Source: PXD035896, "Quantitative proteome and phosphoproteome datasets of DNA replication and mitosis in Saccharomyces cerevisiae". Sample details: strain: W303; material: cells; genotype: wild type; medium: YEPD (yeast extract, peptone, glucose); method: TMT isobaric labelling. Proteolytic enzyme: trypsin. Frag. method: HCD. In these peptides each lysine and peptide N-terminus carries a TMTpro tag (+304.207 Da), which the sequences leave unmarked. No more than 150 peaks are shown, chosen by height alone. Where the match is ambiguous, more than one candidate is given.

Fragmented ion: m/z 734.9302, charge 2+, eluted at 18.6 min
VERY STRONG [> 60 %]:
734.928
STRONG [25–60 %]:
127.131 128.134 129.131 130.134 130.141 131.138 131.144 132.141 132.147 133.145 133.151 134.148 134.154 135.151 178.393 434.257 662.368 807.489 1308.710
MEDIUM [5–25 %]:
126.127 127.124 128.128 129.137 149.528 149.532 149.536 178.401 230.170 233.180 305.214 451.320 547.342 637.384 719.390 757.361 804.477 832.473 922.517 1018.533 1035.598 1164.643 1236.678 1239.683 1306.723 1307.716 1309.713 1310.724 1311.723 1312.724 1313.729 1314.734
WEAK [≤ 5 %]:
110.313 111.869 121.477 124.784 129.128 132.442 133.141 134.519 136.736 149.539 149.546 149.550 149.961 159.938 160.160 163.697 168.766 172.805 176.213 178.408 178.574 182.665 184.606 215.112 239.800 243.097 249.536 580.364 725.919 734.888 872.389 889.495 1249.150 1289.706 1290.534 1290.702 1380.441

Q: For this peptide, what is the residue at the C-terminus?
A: It is lysine (K).

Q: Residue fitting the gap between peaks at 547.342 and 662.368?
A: The match is aspartate (D): gap 115.026, residue mass 115.027.

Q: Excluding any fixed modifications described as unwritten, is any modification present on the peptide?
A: No, none.

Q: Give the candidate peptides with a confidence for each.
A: EIDGLGEK (99%)

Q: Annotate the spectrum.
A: [(451.320, "y1 +K"), (580.364, "y2 +E"), (637.384, "y3 +G"), (807.489, "y5 +GL"), (922.517, "y6 +D"), (1035.598, "y7 +I"), (434.257, "b1 +E"), (547.342, "b2 +I"), (662.368, "b3 +D"), (719.390, "b4 +G"), (832.473, "b5 +L"), (889.495, "b6 +G"), (1018.533, "b7 +E"), (804.477, "a5"), (725.919, "precursor-H2O^2+"), (734.928, "precursor^2+"), (305.214, "intact tag"), (126.127, "tag reporter"), (127.124, "tag reporter"), (127.131, "tag reporter"), (128.128, "tag reporter"), (128.134, "tag reporter"), (129.128, "tag reporter"), (129.131, "tag reporter"), (129.137, "tag reporter"), (130.134, "tag reporter"), (130.141, "tag reporter"), (131.138, "tag reporter"), (131.144, "tag reporter"), (132.141, "tag reporter"), (132.147, "tag reporter"), (133.141, "tag reporter"), (133.145, "tag reporter"), (133.151, "tag reporter"), (134.148, "tag reporter"), (134.154, "tag reporter"), (135.151, "tag reporter")]

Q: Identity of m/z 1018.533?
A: The peak at m/z 1018.533 is the ion b7, which here means the first 7 residues (EIDGLGE), charge 1+.

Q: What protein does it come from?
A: EH domain-containing and endocytosis protein 1 (EDE1, P34216), residues 766 to 773.

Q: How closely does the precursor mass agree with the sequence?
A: By calculation the m/z is 734.9288, which means an error of +1.9 ppm.